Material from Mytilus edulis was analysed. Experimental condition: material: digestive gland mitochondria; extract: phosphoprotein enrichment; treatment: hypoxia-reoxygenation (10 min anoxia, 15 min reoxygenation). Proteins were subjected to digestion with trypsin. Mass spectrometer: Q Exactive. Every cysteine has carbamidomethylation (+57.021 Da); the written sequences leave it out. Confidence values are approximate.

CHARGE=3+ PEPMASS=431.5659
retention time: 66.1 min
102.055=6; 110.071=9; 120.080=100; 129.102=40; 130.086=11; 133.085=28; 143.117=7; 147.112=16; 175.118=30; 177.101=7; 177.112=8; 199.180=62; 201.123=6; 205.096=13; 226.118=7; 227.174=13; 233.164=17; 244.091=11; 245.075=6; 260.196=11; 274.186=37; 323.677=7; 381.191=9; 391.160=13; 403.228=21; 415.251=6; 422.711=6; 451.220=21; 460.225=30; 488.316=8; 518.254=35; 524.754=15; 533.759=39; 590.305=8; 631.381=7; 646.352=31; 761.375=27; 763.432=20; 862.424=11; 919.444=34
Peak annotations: 175.118 (y1) | 274.186 (y2) | 403.228 (y3) | 518.254 (y4) | 646.352 (y5) | 323.677 (y5^2) | 761.375 (y6) | 381.191 (y6^2) | 862.424 (y7) | 919.444 (y8) | 460.225 (y8^2) | 533.759 (y9^2) | 590.305 (y10^2) | 227.174 (b2) | 422.711 (y7-H2O^2) | 451.220 (y8-H2O^2) | 524.754 (y9-H2O^2) | 199.180 (a2) | 177.101 (internal-FG-CO) | 205.096 (internal-FG) | 245.075 (internal-DE) | 102.055 (imm(E)) | 120.080 (imm(F))
Top hit: LLFGTDKDEVR
Match confidence: 0.99
Molecular formula: C57H93N15O19
Monoisotopic mass: 1291.6772 Da
Mass error: -1.0 ppm
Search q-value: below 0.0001
Protein: Acylglycerol kinase, mitochondrial (MEDL_42072, A0A8S3TDP1)
Species: Mytilus edulis